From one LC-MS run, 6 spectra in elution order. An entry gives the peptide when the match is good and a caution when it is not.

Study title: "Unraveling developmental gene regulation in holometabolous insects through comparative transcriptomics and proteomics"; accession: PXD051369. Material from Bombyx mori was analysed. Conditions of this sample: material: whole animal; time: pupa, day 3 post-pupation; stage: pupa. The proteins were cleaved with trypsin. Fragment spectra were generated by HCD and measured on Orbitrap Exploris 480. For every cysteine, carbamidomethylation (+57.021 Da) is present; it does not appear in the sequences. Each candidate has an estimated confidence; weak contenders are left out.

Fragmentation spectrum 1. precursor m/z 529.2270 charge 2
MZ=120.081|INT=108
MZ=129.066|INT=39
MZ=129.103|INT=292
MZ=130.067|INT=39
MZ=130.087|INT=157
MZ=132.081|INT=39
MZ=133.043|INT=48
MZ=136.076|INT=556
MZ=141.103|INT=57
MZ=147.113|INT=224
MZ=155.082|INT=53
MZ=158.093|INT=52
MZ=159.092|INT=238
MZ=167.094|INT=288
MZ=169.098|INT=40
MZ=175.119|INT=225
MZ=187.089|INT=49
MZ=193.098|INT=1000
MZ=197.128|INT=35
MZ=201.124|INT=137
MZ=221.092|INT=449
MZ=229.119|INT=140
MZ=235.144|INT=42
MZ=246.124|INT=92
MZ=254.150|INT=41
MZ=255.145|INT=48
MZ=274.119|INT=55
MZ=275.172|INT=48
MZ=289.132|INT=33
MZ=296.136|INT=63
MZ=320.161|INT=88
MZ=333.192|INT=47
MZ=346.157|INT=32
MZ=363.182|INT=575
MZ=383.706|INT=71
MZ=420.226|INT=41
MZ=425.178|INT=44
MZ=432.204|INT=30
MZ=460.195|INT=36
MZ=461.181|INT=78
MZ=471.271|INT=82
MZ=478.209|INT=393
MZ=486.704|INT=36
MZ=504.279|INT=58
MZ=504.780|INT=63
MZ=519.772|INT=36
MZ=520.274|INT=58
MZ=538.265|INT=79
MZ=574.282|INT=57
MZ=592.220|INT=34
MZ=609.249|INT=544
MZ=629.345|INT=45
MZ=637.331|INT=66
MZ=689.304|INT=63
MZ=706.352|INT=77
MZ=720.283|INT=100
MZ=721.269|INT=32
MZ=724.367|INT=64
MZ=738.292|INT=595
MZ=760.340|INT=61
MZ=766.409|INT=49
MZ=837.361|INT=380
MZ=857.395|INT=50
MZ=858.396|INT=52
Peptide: GYVEMN[Deamidated]GMR (high, 99%)
Peak assignments: 193.098 [a_2], 738.292 [y_6], 363.182 [y_3], 136.076 [immonium Y], 609.249 [y_5], 221.092 [b_2], 478.209 [y_4], 837.361 [y_7], 175.119 [y_1], 229.119 [internal VE], 201.124 [internal VE-CO], 720.283 [y_6-H2O], 320.161 [b_3], 461.181 [y_4-NH3], 158.093 [y_1-NH3], 460.195 [y_4-H2O], 592.220 [y_5-NH3], 289.132 [y_2-NH3], 721.269 [y_6-NH3], 346.157 [y_3-NH3]

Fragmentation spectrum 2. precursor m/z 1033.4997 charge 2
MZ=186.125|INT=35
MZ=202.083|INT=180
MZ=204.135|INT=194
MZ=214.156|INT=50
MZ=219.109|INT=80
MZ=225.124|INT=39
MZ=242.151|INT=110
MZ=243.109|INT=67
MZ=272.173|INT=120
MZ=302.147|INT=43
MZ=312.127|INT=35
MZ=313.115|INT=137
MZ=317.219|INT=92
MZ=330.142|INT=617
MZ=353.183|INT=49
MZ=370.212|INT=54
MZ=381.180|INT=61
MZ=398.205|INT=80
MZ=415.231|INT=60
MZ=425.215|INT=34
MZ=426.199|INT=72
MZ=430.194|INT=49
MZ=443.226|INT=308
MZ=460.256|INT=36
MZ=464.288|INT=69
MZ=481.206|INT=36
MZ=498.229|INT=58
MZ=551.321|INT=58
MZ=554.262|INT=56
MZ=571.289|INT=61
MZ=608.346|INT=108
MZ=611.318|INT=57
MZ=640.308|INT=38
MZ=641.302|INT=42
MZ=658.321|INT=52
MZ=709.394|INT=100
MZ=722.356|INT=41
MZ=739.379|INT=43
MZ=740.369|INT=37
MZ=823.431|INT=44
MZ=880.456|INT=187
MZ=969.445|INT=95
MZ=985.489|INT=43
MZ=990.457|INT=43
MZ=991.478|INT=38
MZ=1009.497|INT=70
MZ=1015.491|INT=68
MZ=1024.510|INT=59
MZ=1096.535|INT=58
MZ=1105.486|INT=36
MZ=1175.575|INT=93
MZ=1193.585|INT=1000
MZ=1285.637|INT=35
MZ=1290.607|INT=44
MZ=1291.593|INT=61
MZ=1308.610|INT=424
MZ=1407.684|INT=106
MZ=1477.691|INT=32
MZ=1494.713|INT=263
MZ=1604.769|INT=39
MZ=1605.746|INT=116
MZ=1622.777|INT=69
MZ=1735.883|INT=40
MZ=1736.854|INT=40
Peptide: SNQLQSVDPSEGNTGSFLGK via the M+1 peak (high, 99%)
Peak assignments: 1193.585 [y_12], 330.142 [b_3], 1308.610 [y_13], 443.226 [b_4], 1494.713 [y_15], 204.135 [y_2], 880.456 [y_9], 202.083 [b_2], 313.115 [b_3-NH3], 1605.746 [y_16-NH3], 242.151 [internal QL], 608.346 [y_6], 1407.684 [y_14], 709.394 [y_7], 1175.575 [y_12-H2O], 317.219 [y_3], 426.199 [b_4-NH3], 1009.497 [y_10], 464.288 [y_4], 1622.777 [y_16], 243.109 [internal NQ], 571.289 [b_5], 1291.593 [y_13-NH3], 415.231 [a_4], 1096.535 [y_11], 551.321 [y_5], 554.262 [b_5-NH3], 370.212 [internal QLQ], 658.321 [b_6], 214.156 [internal QL-CO], 430.194 [internal QSVD], 823.431 [y_8], 1290.607 [y_13-H2O], 302.147 [a_3], 739.379 [b_7-H2O], 1604.769 [y_16-H2O], 991.478 [y_10-H2O], 640.308 [b_6-H2O], 186.125 [y_2-H2O], 312.127 [b_3-H2O], 425.215 [b_4-H2O], 1477.691 [y_15-NH3]

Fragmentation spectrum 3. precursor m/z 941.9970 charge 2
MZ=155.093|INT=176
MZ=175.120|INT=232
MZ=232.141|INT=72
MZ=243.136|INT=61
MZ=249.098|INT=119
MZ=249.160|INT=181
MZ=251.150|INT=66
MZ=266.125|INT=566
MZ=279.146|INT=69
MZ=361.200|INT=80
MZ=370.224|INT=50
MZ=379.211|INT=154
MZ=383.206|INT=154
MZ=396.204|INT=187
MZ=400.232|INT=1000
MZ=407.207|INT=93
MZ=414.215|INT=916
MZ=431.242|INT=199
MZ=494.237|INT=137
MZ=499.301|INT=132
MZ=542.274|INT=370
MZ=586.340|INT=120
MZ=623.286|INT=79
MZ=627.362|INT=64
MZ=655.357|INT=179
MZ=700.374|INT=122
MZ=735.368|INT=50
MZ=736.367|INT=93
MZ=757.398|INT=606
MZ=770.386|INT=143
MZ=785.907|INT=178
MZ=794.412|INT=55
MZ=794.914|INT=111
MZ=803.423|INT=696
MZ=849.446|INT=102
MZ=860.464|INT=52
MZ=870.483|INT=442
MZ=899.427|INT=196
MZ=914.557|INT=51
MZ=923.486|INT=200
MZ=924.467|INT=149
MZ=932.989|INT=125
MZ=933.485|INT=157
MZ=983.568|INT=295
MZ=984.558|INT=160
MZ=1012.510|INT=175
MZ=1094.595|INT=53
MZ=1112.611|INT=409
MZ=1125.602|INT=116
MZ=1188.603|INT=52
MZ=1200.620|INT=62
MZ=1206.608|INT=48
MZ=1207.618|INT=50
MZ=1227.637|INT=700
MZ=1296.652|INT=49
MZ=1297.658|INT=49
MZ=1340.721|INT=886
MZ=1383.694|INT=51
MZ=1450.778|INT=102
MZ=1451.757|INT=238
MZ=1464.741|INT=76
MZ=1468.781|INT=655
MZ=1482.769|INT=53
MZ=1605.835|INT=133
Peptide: YIHQLDELLGNSVPAGR via the M+1 peak (high, 99%)
Peak assignments: 400.232 [y_4], 414.215 [b_3], 1340.721 [y_13], 1227.637 [y_12], 803.423 [y_15^2], 1468.781 [y_14], 757.398 [y_8], 266.125 [internal HQ], 870.483 [y_9], 1112.611 [y_11], 542.274 [b_4], 983.568 [y_10], 1451.757 [y_14-NH3], 175.120 [y_1], 899.427 [b_7], 396.204 [b_3-H2O], 249.160 [a_2], 655.357 [b_5], 1012.510 [b_8], 933.485 [p-NH3^2 M+1], 379.211 [internal IHQ], 383.206 [y_4-NH3], 770.386 [b_6], 494.237 [internal HQLD], 1605.835 [y_15], 499.301 [y_5], 932.989 [p-NH3^2], 700.374 [y_7], 1125.602 [b_9], 794.914 [y_15-NH3^2], 1450.778 [y_14-H2O], 1464.741 [b_13-H2O], 232.141 [y_2], 251.150 [internal IH], 627.362 [a_5], 243.136 [internal EL], 794.412 [y_15-H2O^2], 1482.769 [b_13], 1094.595 [y_11-H2O], 1383.694 [b_12], 1297.658 [b_11 M+1], 1296.652 [b_11]

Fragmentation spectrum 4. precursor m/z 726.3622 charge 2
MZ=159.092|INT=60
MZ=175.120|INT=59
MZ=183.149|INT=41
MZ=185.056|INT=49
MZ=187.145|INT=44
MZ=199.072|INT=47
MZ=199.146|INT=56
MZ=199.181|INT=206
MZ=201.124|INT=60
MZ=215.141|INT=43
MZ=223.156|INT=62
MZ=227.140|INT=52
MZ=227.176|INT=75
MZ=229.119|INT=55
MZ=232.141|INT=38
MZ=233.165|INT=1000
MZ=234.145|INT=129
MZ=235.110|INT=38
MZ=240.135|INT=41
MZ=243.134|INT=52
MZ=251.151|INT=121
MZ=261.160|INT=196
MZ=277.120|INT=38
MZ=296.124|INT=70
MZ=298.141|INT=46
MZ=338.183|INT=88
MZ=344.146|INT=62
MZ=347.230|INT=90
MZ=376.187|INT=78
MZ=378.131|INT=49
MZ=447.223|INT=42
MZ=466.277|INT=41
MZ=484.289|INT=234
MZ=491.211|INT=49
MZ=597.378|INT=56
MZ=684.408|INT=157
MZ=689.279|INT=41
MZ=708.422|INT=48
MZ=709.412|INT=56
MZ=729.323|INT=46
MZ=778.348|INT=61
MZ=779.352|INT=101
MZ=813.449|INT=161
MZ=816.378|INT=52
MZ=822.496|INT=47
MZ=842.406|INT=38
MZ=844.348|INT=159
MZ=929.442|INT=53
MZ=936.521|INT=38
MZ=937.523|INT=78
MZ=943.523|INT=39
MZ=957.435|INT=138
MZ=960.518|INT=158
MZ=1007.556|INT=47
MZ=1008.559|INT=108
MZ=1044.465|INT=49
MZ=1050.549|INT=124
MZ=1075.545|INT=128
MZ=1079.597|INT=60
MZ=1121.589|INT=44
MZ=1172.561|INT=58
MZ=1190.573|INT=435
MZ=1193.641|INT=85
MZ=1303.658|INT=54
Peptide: FLDDFESLHLSK via the M+1 peak (fairly high, 90%)
Peak assignments: 233.165 [a_2], 1190.573 [y_10], 484.289 [y_4], 261.160 [b_2], 813.449 [y_7], 960.518 [y_8], 684.408 [y_6], 234.145 [y_2], 1075.545 [y_9], 251.151 [internal LH], 347.230 [y_3], 338.183 [internal SLH], 376.187 [b_3], 344.146 [internal LDD], 223.156 [internal LH-CO], 201.124 [internal SL], 1172.561 [y_10-H2O], 597.378 [y_5], 229.119 [internal LD], 1303.658 [y_11], 378.131 [internal DDF], 491.211 [b_4], 466.277 [y_4-H2O], 277.120 [internal FE]

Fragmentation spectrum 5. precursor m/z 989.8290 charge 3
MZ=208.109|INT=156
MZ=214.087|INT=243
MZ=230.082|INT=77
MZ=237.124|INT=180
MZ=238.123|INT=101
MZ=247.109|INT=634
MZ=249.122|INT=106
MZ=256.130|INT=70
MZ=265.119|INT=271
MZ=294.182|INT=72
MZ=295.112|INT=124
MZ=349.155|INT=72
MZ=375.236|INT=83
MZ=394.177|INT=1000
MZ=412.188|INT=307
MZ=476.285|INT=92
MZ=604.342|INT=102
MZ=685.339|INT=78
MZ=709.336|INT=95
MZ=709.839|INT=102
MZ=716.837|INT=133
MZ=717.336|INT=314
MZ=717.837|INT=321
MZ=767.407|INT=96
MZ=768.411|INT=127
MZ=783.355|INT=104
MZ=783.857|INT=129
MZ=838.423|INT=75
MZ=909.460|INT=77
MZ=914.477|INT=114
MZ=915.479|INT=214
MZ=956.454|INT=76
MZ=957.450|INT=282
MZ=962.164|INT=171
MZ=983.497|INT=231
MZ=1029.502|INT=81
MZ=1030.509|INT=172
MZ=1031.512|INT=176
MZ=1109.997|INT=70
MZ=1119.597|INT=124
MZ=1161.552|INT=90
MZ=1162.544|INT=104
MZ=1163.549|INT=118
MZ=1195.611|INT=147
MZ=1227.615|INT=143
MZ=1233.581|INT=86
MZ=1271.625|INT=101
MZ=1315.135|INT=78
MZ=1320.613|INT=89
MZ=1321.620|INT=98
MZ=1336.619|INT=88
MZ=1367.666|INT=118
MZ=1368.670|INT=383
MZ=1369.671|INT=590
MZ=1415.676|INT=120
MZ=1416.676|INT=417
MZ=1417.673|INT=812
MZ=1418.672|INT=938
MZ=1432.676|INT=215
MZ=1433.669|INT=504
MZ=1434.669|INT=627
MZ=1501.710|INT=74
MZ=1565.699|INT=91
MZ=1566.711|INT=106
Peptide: QPISSPAMYRPSLNAM[Oxidation]SPLAFSAFPNR via the M+1 peak (low, 50%); alternatively QPISSPAM[Oxidation]YRPSLNAMSPLAFSAFPNR via the M+1 peak (very low, 10%)
Peak assignments for the first candidate: 957.450 [b_9-H2O], 983.497 [p-H2O^3], 208.109 [b_2-H2O], 1195.611 [y_22-CH4SO^2], 1227.615 [y_22^2], 1119.597 [y_10], 909.460 [y_8], 838.423 [y_7]

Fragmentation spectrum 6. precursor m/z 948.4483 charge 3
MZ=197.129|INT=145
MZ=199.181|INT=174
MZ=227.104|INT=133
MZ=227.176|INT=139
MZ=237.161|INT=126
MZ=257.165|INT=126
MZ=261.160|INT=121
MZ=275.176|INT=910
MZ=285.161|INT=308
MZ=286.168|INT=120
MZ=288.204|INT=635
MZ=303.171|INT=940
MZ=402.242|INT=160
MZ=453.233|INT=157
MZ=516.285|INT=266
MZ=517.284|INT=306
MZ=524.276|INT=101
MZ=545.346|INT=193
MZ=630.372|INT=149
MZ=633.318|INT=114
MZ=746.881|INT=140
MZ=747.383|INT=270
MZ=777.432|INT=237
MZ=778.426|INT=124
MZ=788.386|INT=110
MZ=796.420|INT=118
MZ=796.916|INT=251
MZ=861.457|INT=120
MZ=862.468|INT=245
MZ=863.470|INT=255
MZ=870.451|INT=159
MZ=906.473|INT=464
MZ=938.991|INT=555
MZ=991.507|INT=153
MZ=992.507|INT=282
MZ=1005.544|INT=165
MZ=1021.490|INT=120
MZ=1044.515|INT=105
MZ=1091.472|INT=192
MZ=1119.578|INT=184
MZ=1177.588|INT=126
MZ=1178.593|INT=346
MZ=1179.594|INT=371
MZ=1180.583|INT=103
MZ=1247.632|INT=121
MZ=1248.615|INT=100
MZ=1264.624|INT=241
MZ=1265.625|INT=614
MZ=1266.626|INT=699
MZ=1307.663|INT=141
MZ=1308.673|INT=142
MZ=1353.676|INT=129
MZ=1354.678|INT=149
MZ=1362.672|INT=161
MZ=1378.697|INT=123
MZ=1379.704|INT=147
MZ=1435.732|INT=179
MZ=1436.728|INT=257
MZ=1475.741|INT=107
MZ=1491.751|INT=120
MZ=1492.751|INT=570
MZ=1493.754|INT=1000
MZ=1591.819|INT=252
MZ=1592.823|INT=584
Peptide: YGLAGANDEEAFEIDQNVEFLNDIR via the M+1 peak (fairly high, 90%)
Peak assignments: 288.204 [y_2], 906.473 [y_7], 777.432 [y_6], 1091.472 [b_11], 1119.578 [y_9], 1005.544 [y_8], 1362.672 [y_11], 1247.632 [y_10], 1475.741 [y_12]